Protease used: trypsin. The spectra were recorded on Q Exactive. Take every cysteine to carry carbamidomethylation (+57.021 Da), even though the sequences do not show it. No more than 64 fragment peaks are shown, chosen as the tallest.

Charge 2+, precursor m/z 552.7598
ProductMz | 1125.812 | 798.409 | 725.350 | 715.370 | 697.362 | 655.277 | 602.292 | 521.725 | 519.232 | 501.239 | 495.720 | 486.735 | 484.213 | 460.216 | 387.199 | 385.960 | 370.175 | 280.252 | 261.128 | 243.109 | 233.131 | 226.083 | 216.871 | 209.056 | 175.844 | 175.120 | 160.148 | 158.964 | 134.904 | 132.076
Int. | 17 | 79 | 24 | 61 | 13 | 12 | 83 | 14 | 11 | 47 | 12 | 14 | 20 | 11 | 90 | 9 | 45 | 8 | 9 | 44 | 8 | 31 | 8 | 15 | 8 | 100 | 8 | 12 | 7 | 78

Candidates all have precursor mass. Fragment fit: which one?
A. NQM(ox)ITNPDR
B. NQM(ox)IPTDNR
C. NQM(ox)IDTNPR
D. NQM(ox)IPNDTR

(A)
Match counts for b and y ions: 6 for A, 4 for B, 4 for C and 4 for D.

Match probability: 0.99
Peak labels: y1 175.120 | y3 387.199 | y5 602.292 | y7-64 798.409 | y6 715.370 | y4 501.239 | y3-17 370.175 | b2 243.109 | b2-17 226.083 | y4-17 484.213 | y8-18^2+ 486.735 | y6-18 697.362 | int. M(ox)I 261.128 | int. M(ox)I-28 233.131